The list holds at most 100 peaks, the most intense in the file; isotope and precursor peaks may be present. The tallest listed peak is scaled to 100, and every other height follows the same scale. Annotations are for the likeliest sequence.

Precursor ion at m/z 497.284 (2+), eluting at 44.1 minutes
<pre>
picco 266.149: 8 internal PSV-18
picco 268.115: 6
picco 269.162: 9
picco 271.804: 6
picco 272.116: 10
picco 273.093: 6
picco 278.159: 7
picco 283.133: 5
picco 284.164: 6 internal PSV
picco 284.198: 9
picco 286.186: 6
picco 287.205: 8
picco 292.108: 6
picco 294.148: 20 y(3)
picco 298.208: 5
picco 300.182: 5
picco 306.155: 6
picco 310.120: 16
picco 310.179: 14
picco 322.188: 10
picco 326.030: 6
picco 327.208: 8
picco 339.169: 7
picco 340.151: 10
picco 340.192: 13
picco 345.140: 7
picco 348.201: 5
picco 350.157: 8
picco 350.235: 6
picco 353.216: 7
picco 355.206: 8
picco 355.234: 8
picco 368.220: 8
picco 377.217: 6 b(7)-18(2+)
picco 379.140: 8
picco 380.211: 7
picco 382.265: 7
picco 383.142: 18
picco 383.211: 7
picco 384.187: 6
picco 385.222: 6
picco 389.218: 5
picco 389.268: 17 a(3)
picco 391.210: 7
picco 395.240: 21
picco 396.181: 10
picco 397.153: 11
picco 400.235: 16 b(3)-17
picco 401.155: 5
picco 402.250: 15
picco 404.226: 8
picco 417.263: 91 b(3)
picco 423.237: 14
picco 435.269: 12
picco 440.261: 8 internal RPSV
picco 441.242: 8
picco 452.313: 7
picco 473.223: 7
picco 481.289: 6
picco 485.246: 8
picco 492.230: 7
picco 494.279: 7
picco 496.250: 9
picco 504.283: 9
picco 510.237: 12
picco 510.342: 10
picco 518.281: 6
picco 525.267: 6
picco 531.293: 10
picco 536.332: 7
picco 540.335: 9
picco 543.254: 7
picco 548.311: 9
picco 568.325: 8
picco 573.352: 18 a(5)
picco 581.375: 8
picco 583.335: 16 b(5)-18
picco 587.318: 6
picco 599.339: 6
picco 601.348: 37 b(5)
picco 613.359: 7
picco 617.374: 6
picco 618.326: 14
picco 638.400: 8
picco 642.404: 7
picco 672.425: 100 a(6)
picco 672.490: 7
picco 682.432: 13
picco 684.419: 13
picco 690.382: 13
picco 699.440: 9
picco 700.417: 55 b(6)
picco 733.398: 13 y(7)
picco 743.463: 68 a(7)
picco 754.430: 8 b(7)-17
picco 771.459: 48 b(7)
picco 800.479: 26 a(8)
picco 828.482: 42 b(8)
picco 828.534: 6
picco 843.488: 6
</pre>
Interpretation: FLRPSVAGF
Certainty: 99%
Theoretical neutral mass: 992.5444 Da
Matched intensity: 47%
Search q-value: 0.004
Precursor neutral mass: 992.553 Da
Specificity: one end was not made by the enzyme
Residues the ladder does not order: F1-L2, P4-S5

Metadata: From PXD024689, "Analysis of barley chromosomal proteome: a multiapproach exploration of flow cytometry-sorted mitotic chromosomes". Sample origin: Hordeum vulgare. Sample details: strain: Morex. Protease for the digest: trypsin. Mass spectrometer: maXis.